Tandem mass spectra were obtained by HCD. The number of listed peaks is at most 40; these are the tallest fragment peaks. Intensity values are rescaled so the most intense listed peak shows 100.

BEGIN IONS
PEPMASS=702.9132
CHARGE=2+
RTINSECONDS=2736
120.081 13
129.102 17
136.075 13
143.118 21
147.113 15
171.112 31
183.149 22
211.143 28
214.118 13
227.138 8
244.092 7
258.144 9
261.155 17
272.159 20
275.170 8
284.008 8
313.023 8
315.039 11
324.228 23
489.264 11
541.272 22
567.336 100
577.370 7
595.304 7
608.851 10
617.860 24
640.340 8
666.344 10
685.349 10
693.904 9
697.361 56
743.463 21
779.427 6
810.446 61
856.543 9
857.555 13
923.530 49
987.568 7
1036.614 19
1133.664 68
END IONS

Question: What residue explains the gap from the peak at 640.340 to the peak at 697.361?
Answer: The residue mass of glycine (G) is 57.021, which matches the gap of 57.021.

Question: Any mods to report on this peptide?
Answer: The answer is no.

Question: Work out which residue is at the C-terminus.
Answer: Lysine, symbol K.

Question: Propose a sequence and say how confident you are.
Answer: GLTPLLLGVHEQK [0.99]

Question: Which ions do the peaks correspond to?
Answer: {"y10++": 567.34, "y10+": 1133.66, "y7+": 810.45, "y6+": 697.36, "y8+": 923.53, "b2+": 171.11, "internal PL": 211.14, "y11++": 617.86, "internal PLL": 324.23, "y4+": 541.27, "internal PL-CO": 183.15, "a2+": 143.12, "b3+": 272.16, "y9+": 1036.61, "y1-H2O+": 129.10, "y1+": 147.11, "y11-H2O++": 608.85, "y2-NH3+": 258.14, "prec-H2O++": 693.90, "y5+": 640.34, "y2+": 275.17, "b6-H2O+": 577.37}

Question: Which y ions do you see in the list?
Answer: y1, y2, y4, y5, y6, y7, y8, y9, y10 and y11.